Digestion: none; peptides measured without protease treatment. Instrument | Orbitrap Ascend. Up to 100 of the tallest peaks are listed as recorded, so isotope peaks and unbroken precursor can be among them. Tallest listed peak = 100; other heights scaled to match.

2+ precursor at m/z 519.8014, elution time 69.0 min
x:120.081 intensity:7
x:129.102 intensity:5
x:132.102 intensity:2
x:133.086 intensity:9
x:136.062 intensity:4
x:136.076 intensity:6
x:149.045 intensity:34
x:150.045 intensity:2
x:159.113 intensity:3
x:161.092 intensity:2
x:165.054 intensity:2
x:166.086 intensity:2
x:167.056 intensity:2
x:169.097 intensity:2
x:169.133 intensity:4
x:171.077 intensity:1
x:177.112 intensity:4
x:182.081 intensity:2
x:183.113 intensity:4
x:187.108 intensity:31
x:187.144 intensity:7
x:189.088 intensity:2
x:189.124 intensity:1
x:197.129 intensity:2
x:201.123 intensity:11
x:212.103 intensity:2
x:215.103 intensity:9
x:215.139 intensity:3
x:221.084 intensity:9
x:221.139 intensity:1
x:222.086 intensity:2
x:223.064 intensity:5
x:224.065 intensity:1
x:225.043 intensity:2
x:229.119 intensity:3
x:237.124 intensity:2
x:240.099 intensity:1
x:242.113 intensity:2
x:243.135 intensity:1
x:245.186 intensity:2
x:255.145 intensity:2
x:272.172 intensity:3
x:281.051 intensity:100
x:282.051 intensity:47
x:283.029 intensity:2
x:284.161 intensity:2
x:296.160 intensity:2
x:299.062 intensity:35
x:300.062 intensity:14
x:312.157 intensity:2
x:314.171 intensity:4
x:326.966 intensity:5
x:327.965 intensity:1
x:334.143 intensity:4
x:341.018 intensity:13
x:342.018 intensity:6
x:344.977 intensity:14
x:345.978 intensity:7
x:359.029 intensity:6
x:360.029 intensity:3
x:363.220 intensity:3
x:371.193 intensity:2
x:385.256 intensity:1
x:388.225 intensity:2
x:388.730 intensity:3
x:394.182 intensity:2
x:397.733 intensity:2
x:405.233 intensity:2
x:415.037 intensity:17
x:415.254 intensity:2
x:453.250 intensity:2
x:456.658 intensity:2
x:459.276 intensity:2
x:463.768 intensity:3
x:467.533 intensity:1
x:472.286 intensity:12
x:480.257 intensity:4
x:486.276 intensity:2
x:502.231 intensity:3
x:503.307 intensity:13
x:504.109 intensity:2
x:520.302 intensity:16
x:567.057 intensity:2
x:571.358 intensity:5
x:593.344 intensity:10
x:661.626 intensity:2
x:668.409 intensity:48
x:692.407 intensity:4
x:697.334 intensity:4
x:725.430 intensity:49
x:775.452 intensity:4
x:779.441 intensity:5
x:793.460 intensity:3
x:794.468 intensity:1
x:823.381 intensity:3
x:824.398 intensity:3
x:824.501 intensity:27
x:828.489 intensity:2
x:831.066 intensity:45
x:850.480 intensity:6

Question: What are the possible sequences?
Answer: DVVGPVSLPR
Reliability: 99%
Lower-ranked matches: none

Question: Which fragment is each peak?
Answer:
- a(2), 187.108
- b(2), 215.103
- y(2)-NH3, 255.145
- y(2), 272.172
- int PVS, 284.161
- b(3)-H2O, 296.160
- b(3), 314.171
- y(7)++, 363.220
- b(4), 371.193
- y(3), 385.256
- y(4), 472.286
- y(5), 571.358
- y(6), 668.409
- y(7), 725.430
- y(8), 824.501
Probable co-eluting peptide: TSASVLASRF, charge 2, m/z 519.78; its peaks: y(1) 166.086, b(2) 189.088, y(4) 480.257, y(5) 593.344, y(6) 692.407, y(7) 779.441, y(8) 850.480